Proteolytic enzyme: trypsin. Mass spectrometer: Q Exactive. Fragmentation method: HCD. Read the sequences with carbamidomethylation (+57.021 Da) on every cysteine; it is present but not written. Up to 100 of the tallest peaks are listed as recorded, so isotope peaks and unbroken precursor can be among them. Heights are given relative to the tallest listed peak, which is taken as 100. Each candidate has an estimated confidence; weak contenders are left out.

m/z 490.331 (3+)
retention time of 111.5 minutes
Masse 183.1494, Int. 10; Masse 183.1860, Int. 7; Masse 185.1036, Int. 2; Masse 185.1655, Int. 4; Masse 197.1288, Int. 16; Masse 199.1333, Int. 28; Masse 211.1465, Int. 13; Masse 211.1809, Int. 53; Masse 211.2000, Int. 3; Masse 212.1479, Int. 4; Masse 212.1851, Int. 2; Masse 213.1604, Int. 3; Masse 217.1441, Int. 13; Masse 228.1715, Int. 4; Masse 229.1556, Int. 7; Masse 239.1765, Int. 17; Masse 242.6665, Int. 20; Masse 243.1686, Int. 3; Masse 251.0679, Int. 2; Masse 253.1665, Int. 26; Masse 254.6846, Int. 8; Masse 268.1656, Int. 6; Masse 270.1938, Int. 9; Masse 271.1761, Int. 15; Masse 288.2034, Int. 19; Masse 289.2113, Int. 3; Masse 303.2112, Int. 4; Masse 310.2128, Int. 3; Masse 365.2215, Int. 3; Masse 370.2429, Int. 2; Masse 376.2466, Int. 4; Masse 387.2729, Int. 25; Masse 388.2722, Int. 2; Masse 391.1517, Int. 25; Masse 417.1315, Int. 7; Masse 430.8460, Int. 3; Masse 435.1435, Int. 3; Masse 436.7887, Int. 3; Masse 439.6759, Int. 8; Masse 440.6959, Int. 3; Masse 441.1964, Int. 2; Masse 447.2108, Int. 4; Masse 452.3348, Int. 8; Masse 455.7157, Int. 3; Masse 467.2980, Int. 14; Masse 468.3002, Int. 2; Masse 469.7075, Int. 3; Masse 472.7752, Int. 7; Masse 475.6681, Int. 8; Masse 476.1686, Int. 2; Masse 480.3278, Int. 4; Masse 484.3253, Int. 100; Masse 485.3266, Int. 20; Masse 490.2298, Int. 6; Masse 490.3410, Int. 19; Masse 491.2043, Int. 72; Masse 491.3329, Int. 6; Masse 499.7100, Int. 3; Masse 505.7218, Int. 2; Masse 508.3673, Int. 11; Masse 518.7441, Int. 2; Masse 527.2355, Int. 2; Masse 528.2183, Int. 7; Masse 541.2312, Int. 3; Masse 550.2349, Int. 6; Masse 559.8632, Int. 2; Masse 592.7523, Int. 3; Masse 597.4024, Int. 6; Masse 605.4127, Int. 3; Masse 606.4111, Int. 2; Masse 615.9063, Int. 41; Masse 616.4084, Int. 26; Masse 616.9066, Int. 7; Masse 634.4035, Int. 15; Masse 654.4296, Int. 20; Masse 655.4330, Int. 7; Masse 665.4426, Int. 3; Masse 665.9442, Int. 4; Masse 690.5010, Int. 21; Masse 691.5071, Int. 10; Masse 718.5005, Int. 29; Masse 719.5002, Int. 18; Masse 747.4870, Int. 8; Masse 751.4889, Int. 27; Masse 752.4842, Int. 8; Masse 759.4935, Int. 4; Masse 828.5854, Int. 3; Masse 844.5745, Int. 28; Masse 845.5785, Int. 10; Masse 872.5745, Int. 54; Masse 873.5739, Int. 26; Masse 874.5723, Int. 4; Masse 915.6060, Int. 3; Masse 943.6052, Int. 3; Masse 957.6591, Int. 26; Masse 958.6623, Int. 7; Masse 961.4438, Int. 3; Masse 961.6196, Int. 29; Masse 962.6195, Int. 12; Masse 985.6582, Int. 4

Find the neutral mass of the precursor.
1467.971 Da, i.e. (m/z − 1.00728) × 3.

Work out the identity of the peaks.
* 288.2034 = y(2)
* 387.2729 = y(3)
* 484.3253 = y(4)
* 242.6665 = y(4) 2+
* 654.4296 = y(6)
* 751.4889 = y(7)
* 376.2466 = y(7) 2+
* 961.6196 = y(9)
* 615.9063 = y(11) 2+
* 665.4426 = y(12) 2+
* 239.1765 = b(2)
* 508.3673 = b(4)
* 254.6846 = b(4) 2+
* 605.4127 = b(5)
* 303.2112 = b(5) 2+
* 718.5005 = b(6)
* 872.5745 = b(8)
* 436.7887 = b(8) 2+
* 985.6582 = b(9)
* 270.1938 = y(2)-H2O
* 271.1761 = y(2)-NH3
* 370.2429 = y(3)-NH3
* 467.2980 = y(4)-NH3
* 211.1809 = a(2)
* 690.5010 = a(6)
* 844.5745 = a(8)
* 957.6591 = a(9)
* 183.1494 = int. PL-CO
* 185.1655 = int. VI-CO
* 197.1288 = int. PV
* 211.1465 = int. PL
* 213.1604 = int. VI
* 268.1656 = int. LPG
* 310.2128 = int. LPV
* 365.2215 = int. PLPG
* 480.3278 = int. IRPL
* 212.1479 = int. PL isotope
* 212.1851 = a(2) isotope
* 243.1686 = y(4) 2+ isotope
* 468.3002 = y(4)-NH3 isotope
* 485.3266 = y(4) isotope
* 606.4111 = b(5) isotope
* 616.4084 = y(11) 2+ isotope
* 616.9066 = y(11) 2+ 2nd isotope
* 655.4330 = y(6) isotope
* 665.9442 = y(12) 2+ isotope
* 691.5071 = a(6) isotope
* 719.5002 = b(6) isotope
* 845.5785 = a(8) isotope
* 873.5739 = b(8) isotope
* 874.5723 = b(8) 2nd isotope
* 958.6623 = a(9) isotope
* 962.6195 = y(9) isotope

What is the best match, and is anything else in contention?
(+26.02)-IVIRPLPGLPVIR
Estimated confidence: 85%
Alternative assignments: something else (15%)

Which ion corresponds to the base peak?
m/z 484.3253 is y(4): the last 4 residues (PVIR), charge 1+.

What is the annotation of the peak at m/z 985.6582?
m/z 985.6582 is b(9): the first 9 residues (IVIRPLPGL), charge 1+.

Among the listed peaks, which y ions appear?
y2, y3, y4, y6, y7, y9, y11 and y12.